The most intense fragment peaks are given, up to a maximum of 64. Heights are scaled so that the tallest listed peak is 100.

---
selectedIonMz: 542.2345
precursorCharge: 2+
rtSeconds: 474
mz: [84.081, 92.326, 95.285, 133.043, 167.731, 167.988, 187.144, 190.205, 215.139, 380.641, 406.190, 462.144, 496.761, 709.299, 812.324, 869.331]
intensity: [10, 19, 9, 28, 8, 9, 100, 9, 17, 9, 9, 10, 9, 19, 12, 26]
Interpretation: TLC[Carbamidomethyl]STDSDGK (probable)
Modifications: carbamidomethylation on C3; Monoisotopic mass: 1082.4550 Da; Error: -0.5 ppm; Residues whose order the peaks leave open: T1-L2, S4-D6, S7-K10
Assigned peaks:
84.081,immonium K-NH3
133.043,immonium C(cam)
187.144,a(2)
215.139,b(2)
406.190,y(4)
709.299,y(7)
869.331,y(8)

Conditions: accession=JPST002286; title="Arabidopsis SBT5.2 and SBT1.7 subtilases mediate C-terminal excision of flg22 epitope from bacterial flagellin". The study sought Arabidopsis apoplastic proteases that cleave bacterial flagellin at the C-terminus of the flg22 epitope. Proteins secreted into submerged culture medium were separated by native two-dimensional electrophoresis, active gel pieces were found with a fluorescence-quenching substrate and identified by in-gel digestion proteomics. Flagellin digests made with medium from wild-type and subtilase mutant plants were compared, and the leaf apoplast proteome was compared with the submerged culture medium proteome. Sample details: organism: Arabidopsis thaliana; strain: Columbia; material: native 2D gel piece of submerged culture medium; genotype: wild type; medium: B5 liquid medium with 1% sucrose; extract: in-gel Lys-C/trypsin digest. The proteins were cleaved with trypsin. The fragmentation method was HCD, and the measurements were made on Q Exactive.